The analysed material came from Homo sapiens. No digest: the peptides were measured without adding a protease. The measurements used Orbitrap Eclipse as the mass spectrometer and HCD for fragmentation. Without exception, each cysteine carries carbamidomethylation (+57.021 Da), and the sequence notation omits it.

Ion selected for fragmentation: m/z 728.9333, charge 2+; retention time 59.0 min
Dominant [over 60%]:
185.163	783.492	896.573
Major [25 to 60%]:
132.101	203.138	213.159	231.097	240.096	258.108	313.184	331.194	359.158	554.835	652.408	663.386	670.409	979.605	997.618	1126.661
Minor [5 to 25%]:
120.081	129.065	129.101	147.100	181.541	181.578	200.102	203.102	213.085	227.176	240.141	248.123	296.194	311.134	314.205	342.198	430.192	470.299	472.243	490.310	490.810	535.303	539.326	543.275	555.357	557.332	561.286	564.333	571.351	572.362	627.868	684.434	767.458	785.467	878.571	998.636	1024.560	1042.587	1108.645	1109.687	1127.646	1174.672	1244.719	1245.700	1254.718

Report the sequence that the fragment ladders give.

With a charge of 2+, the precursor at m/z 728.9333 amounts to 1455.852 Da as a neutral molecule.

From the C-terminus, the y series, with water plus one proton (19.018) as its origin:
y1 132.101: +113.083 = L/I
y2 203.138: +71.037 = A
y3 331.194: +128.056 = Q
y5 561.286: +230.092 = maybe E + T, or M + V; order not shown
y(n) 1244.719: +683.433 = a gap of unknown composition
From the final y ion to the whole peptide (MH+): 212.14 = maybe L/I + V; order not shown

Here is the b series, read from the N-terminus and starting from a proton (1.007):
b2 213.159: +212.152 = maybe L/I + V; order not shown
b3 342.198: +129.039 = E
b4 470.299: +128.101 = K
b5 557.332: +87.033 = S
b6 670.409: +113.077 = L/I
b7 783.492: +113.083 = L/I
b8 896.573: +113.081 = L/I
b9 997.618: +101.045 = T
b10 1126.661: +129.043 = E
b11 1254.718: +128.057 = Q
What remains between the final b ion and the whole peptide (MH+, less water)? 184.13 = maybe A + L/I; order not shown

Result: (212.152 Da)EKSLLLTEQAL, incomplete where a mass is shown. L is written for L/I.

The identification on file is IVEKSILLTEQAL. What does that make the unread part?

IV weighs 212.152, for the gap of 212.152.
Calculated mass 1455.855 Da; observed 1455.852 Da.

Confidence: 0.99
What each peak is: 132.101 is y1 | 203.138 is y2 | 331.194 is y3 | 561.286 is y5 | 1244.719 is y11 | 213.159 is b2 | 342.198 is b3 | 470.299 is b4 | 557.332 is b5 | 670.409 is b6 | 783.492 is b7 | 896.573 is b8 | 997.618 is b9 | 1126.661 is b10 | 1254.718 is b11 | 627.868 is b11²⁺ | 663.386 is b12²⁺ | 313.184 is y3-H2O | 543.275 is y5-H2O | 539.326 is b5-H2O | 652.408 is b6-H2O | 878.571 is b8-H2O | 979.605 is b9-H2O | 490.310 is b9-H2O²⁺ | 490.810 is b9-NH3²⁺ | 1108.645 is b10-H2O | 554.835 is b10-H2O²⁺ | 185.163 is a2 | 314.205 is a3 | 200.102 is internal QA | 203.102 is internal TE-CO | 213.085 is internal TE-H2O | 227.176 is internal IL | 231.097 is internal TE | 240.096 is internal EQ-H2O | 258.108 is internal EQ | 430.192 is internal TEQA